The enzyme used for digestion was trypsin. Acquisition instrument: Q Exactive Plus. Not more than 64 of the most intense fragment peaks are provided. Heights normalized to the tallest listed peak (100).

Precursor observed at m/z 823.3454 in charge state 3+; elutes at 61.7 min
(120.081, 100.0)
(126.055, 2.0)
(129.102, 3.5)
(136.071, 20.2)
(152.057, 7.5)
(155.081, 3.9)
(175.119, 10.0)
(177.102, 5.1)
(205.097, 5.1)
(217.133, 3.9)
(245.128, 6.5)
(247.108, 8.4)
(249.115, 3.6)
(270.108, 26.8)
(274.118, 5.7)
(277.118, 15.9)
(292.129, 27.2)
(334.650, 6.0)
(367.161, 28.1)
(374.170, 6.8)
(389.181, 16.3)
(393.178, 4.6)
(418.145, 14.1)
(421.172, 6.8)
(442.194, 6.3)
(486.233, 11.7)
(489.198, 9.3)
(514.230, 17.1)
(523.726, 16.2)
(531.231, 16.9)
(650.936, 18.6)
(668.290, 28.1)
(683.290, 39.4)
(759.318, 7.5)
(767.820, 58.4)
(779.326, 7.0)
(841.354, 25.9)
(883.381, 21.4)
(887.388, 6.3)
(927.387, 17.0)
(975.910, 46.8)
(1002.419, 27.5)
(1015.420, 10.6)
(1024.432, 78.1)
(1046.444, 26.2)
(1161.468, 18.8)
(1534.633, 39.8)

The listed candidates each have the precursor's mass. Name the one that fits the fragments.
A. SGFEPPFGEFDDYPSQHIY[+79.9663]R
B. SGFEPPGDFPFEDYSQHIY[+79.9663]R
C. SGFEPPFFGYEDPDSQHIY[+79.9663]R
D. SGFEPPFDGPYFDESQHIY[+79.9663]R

Option B: SGFEPPGDFPFEDYSQHIY[+79.9663]R. b and y ion matches: 12 for A, 18 for B, 12 for C and 14 for D.

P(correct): 99%
Labelled peaks:
* 175.119 = y1 +R
* 418.145 = y2 +Y[+79.9663]
* 531.231 = y3 +I
* 668.290 = y4 +H
* 334.650 = y4++
* 883.381 = y6 +SQ
* 442.194 = y6++
* 1046.444 = y7 +Y
* 523.726 = y7++
* 1161.468 = y8 +D
* 1534.633 = y11 +PFE
* 767.820 = y11++
* 841.354 = y12++ +F
* 927.387 = y14++ +GD
* 975.910 = y15++ +P
* 1024.432 = y16++ +P
* 292.129 = b3 +SGF
* 421.172 = b4 +E
* 779.326 = y5-NH3
* 1015.420 = y16-H2O++
* 274.118 = b3-H2O
* 393.178 = a4
* 155.081 = int. PG
* 177.102 = int. GF-CO
* 205.097 = int. GF
* 217.133 = int. FP-CO
* 245.128 = int. FP
* 270.108 = int. PGD
* 277.118 = int. FE
* 367.161 = int. PPGD
* 374.170 = int. FEP
* 489.198 = int. PFED
* 514.230 = int. PPGDF
* 120.081 = imm. F